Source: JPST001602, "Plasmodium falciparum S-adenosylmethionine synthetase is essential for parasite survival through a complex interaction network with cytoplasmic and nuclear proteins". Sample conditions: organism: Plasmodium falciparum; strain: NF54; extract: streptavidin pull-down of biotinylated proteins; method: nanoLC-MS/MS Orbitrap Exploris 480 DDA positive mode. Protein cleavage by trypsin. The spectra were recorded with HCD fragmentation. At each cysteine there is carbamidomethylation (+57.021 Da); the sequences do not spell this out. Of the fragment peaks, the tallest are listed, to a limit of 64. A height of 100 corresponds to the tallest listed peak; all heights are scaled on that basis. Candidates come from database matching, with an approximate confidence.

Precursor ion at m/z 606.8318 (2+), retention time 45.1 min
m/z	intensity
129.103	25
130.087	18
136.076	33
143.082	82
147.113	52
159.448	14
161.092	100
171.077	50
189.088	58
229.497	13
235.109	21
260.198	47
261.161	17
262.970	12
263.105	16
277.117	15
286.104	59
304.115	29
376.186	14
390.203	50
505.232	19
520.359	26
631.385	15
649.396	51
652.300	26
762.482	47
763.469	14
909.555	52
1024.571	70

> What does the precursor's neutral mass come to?
First m/z − 1.00728, then × 2: 1211.649 Da.

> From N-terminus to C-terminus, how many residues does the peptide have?
10 residues long.

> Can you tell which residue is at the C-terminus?
Lysine (K)

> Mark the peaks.
m/z 129.103: y1-H2O
m/z 130.087: y1-NH3
m/z 147.113: y1
m/z 161.092: a2
m/z 171.077: b2-H2O
m/z 189.088: b2
m/z 235.109: int(DF-CO)
m/z 260.198: y2
m/z 261.161: int(FL)
m/z 263.105: int(DF)
m/z 286.104: b3-H2O
m/z 304.115: b3
m/z 376.186: int(DFL)
m/z 390.203: int(FLE)
m/z 505.232: int(DFLE)
m/z 520.359: y4
m/z 631.385: y5-H2O
m/z 649.396: y5
m/z 762.482: y6
m/z 909.555: y7
m/z 1024.571: y8

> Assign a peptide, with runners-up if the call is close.
STDFLEFLLK
P(correct): 0.99
Close rivals: none close